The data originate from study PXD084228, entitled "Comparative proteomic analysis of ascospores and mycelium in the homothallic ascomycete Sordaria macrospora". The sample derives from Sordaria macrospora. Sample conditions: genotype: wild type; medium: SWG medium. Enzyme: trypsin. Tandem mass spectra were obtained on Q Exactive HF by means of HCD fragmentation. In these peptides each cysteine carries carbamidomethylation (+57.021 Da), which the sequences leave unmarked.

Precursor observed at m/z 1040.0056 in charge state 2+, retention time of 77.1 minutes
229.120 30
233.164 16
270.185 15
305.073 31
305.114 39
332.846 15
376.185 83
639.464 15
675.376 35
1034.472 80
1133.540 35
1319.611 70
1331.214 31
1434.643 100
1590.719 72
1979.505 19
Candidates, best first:
1. LDFIGVDWVDEDTGVGSVR - 0.90
Calculated monoisotopic mass: 2077.9956 Da
Explained intensity: 74%
Bond coverage: 8 of 18
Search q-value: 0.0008
Neutral mass: 2077.997 Da
Order not fixed by the main ion series: L1-D2, G5-V6, D10-D12, T13-R19
Assigned peaks:
  229.120 b2
  376.185 b3
  675.376 y7
  1034.472 y10
  1133.540 y11
  1319.611 y12
  1434.643 y13
  1590.719 y15